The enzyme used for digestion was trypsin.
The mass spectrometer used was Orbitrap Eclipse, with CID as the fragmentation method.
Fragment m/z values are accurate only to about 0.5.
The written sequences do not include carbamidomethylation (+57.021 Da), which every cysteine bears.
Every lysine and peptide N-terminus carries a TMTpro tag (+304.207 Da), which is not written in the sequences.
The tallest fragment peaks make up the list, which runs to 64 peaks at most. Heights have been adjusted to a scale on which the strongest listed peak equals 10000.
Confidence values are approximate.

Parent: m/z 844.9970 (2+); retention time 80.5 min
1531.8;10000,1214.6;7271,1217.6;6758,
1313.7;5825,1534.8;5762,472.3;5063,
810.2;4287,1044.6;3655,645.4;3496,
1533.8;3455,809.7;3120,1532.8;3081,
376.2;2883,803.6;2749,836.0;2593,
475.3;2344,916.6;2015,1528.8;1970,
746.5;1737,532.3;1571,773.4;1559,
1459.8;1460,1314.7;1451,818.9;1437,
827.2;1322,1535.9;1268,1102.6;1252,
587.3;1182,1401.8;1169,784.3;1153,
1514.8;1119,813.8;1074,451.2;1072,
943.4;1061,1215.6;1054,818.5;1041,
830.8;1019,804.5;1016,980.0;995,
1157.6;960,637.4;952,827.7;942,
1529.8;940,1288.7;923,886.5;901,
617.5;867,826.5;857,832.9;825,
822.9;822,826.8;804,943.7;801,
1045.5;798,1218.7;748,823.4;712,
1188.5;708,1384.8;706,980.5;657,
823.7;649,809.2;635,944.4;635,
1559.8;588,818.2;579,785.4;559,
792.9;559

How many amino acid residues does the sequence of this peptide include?
14 amino acid residues.

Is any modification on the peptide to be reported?
No, there is none to report.

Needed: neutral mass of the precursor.
Take the m/z, subtract 1.00728, multiply what remains by 2, and you get 1687.979 Da.

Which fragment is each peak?
376.2 b1+; 472.3 y4+; 475.3 b2+; 532.3 b3+; 587.3 y5+; 617.5 a4+; 645.4 b4+; 746.5 b5+; 773.4 y7+; 803.6 b6+; 804.5 b6+ isotope; 836.0 p-H2O++; 886.5 y8+; 916.6 b7+; 943.4 y9+; 1044.6 y10+; 1045.5 y10+ isotope; 1102.6 b9+; 1157.6 y11+; 1214.6 y12+; 1215.6 y12+ isotope; 1217.6 b10+; 1218.7 b10+ isotope; 1288.7 b11+; 1313.7 y13+; 1314.7 y13+ isotope; 1384.8 b12-NH3+; 1401.8 b12+; 1514.8 b13+

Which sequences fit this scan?
AVGITGIGEDAILR, 99%

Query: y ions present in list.
y4, y5, y7, y8, y9, y10, y11, y12 and y13.